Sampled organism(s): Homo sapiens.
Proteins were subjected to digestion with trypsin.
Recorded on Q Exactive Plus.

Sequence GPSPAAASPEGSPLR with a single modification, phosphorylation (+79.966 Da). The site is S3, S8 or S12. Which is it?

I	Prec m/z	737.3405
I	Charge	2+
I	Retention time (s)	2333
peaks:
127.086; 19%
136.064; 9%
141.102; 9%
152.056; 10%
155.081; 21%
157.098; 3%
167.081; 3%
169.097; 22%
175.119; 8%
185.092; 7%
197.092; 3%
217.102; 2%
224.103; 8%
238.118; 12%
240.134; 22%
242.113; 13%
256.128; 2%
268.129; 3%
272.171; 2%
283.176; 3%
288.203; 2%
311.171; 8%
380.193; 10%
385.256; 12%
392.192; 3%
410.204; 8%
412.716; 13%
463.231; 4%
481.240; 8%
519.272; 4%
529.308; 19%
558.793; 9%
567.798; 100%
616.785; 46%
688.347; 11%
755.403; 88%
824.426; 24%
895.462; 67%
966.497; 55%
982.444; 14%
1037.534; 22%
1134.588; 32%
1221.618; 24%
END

GPSPAAAS[Phospho]PEGSPLR, with S8 as the site. y5 at 529.308 and y7 at 755.403 will fit S8 but will not fit S12. The fragment evidence, b3 at 242.113, b6 at 481.240 and y12^2 at 616.785, agrees with S8 but not with S3.

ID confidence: confident, 99%
Explained peaks:
a2	127.086
int PA-CO	141.102
b2	155.081
int PS-CO	157.098
int PS-H2O	167.081
int PA	169.097
y1	175.119
int PS	185.092
b3-H2O	224.103
int SPA-H2O	238.118
int PAA	240.134
b3	242.113
int SPA	256.128
y2	288.203
int PAAA	311.171
y3	385.256
b5-H2O	392.192
b5	410.204
y8-H3PO4^2	412.716
b6-H2O	463.231
b6	481.240
y11-H3PO4^2	519.272
y5	529.308
y12-H3PO4^2	567.798
y12^2	616.785
parent-H3PO4^2	688.347
y7	755.403
y8-H3PO4	824.426
y9-H3PO4	895.462
y10-H3PO4	966.497
y11-H3PO4	1037.534
y12-H3PO4	1134.588
y13-H3PO4	1221.618